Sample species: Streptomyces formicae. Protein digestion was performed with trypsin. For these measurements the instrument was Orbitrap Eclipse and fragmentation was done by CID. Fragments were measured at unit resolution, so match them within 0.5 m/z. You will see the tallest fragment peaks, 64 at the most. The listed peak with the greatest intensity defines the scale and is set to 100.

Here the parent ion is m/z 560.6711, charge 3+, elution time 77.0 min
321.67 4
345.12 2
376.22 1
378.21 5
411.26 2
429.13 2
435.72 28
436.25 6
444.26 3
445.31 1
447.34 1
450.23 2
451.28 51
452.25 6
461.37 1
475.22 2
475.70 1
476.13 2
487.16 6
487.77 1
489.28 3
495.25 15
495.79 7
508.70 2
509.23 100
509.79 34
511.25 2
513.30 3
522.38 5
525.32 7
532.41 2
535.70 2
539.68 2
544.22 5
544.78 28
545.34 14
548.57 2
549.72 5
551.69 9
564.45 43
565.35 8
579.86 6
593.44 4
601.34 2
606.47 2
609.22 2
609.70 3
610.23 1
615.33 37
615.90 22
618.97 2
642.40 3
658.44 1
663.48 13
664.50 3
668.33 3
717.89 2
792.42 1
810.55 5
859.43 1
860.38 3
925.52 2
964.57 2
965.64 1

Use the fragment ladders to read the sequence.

Precursor m/z 560.6711 at 3+ works out to 1678.991 Da neutral mass.

y series, read from the C-terminus, beginning at water plus a proton (19.018):
y1 451.28: +432.26 = K(+304.21)
y2 564.45: +113.17 = L/I
y3 663.48: +99.03 = V
y4 810.55: +147.07 = F
y5 925.52: +114.97 = D
Between the last y ion and the whole peptide (MH+): 754.48 = an unread stretch

Take a proton (1.007) as the start and read the b series from the N-terminus:
b2 513.30: +512.29 = maybe A + H, after taking off the terminal +304.21; order not shown
b3 642.40: +129.10 = E

From b 642.40, y 925.52 and the neutral mass: 113.09 = L/I

What the steps support is {512.29}ELDFVLK[TMTpro]; they leave the rest open. Mass does not tell L from I, so L stands for either.

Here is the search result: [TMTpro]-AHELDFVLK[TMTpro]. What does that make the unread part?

- [TMTpro]-AH: calculated 512.303, observed 512.29
Total: 1678.990 Da calculated, 1678.991 Da from the precursor.

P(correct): 99%
Marked peaks: 378.21 (b4++) | 435.72 (b5++ or y8+++) | 451.28 (y1) | 452.25 (y1 iso1) | 495.25 (b2-H2O) | 509.23 (b6++) | 513.30 (b2) | 564.45 (y2) | 565.35 (y2 iso1) | 615.33 (b8++) | 642.40 (b3) | 663.48 (y3) | 664.50 (y3 iso1) | 810.55 (y4) | 925.52 (y5)